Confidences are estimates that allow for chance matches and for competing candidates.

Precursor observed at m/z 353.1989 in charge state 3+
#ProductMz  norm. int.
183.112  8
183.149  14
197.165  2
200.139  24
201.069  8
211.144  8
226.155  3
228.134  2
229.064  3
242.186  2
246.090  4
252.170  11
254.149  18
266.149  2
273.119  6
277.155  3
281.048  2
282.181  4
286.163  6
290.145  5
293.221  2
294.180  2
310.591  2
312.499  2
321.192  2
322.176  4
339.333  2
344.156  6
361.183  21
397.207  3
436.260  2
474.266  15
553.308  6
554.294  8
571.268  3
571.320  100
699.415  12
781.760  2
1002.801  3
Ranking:
1. MNLKPLADR, probability 0.99
Modifications: none | Calculated mass: 1056.5750 Da | Precursor mass error: -0.1 ppm | Intensity explained: 77% | Bond coverage: 6 of 8 | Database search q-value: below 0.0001 | From protein: Co-chaperonin GroES (groES, Q8KF03) | Measured neutral mass: 1056.575 Da | Order not fixed by the main ion series: M1-N2, D8-R9
Peak annotations: 183.149 PL-CO internal | 200.139 NL-CO internal | 211.144 PL internal | 226.155 KP internal | 228.134 NL internal | 229.064 b_2-NH3 | 242.186 LK internal | 246.090 b_2 | 273.119 y_2-NH3 | 277.155 y_5-H2O^2 | 282.181 PLA internal | 286.163 y_5^2 | 290.145 y_2 | 344.156 y_3-NH3 | 361.183 y_3 | 397.207 PLAD internal | 474.266 y_4 | 553.308 y_5-H2O | 554.294 y_5-NH3 | 571.320 y_5 | 699.415 y_6

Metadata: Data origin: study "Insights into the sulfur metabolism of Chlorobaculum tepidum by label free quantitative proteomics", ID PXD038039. Sample source (organism): Chlorobaculum tepidum TLS. Sample conditions: material: whole cell lysate; time: 40 hours post incubation. The protein sample was treated with trypsin for digestion. Fragmentation was done with HCD.